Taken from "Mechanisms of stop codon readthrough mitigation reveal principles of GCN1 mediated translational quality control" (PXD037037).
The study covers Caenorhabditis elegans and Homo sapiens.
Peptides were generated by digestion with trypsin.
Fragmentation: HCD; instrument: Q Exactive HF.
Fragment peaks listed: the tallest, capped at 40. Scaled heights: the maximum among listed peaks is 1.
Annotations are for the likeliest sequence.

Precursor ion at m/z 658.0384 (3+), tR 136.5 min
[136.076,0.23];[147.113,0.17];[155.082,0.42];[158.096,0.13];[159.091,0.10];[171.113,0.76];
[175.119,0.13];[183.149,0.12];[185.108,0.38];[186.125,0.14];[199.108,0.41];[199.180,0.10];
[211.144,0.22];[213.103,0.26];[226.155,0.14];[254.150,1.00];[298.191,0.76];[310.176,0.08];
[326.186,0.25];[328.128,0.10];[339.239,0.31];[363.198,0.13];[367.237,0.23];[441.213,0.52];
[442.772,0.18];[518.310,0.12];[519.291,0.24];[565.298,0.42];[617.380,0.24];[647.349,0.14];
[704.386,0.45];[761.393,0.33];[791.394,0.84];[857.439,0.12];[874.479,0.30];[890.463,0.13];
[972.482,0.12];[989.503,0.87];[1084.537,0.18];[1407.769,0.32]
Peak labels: 147.113: y1 +K | 310.176: y2 +Y | 565.298: y5 +PTG | 791.394: y7 +PE | 890.463: y8 +V | 1084.537: y10 +GH | 1407.769: y13 +PLI | 704.386: y13++ | 199.108: b2 +PT | 647.349: y12-NH3++ | 171.113: a2 | 254.150: internal PGV | 367.237: internal PGVI | 518.310: internal PLIGH | 617.380: internal PLIGHV | 136.076: immonium Y
Proposed sequence: PTPGVIPLIGHVPEPTGYK, probability 90%
Formula: C93H146N22O25
Theoretical neutral mass: 1971.0829 Da
Error: +5.3 ppm
Protein match: Amidase domain-containing protein (CELE_Y53F4B.18, Q9NAB7)
Protein's organism: Caenorhabditis elegans
Neutral mass: 1971.093 Da
Stretches of unproven order: P1-T2, P3-I6, P7-I9, G10-H11, P13-E14, P15-G17